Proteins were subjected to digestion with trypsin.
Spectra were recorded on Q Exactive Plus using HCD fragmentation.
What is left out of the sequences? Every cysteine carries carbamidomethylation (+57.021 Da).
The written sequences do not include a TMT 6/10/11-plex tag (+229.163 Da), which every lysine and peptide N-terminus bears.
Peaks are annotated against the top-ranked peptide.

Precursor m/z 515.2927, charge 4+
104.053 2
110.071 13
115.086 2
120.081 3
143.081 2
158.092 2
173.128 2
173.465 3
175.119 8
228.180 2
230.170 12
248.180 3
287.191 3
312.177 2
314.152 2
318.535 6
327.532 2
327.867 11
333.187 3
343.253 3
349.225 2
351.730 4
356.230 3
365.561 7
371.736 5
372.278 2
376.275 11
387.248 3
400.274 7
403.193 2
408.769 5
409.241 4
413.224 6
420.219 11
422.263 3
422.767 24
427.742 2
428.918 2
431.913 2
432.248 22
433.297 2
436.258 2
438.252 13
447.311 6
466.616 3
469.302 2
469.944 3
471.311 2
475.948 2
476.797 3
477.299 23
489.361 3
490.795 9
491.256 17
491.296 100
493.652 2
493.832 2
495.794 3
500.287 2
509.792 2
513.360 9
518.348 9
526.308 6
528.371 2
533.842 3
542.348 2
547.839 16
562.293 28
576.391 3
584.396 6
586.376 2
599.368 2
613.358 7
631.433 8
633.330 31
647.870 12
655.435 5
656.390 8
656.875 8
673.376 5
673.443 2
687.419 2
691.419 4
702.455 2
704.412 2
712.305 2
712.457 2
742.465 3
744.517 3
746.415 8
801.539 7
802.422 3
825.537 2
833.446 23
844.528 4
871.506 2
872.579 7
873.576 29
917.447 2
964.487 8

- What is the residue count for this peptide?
  16 residues long.

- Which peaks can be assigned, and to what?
  175.119 y1, 333.187 y3, 420.219 y4, 491.256 y5, 562.293 y6, 633.330 y7, 746.415 y8, 833.446 y9, 964.487 y10, 702.455 b2, 351.730 b2^2, 387.248 b3^2, 844.528 b4, 422.767 b4^2, 491.296 b5^2, 327.867 b5^3, 547.839 b6^2, 365.561 b6^3, 613.358 b7^2, 409.241 b7^3, 656.875 b8^2, 438.252 b8^3, 475.948 b9^3, 158.092 y1-NH3, 403.193 y4-NH3, 647.870 b8-H2O^2, 704.412 b9-H2O^2, 115.086 internal-AA-CO, 143.081 internal-AA, 104.053 Imm-M, 110.071 Imm-H, 230.170 tag ion

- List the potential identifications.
  * KDAAHIMSLAAASGTR, almost certain, 99%

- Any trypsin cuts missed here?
  1; cleavage was missed after K1.

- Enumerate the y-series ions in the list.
  y1, y3, y4, y5, y6, y7, y8, y9 and y10.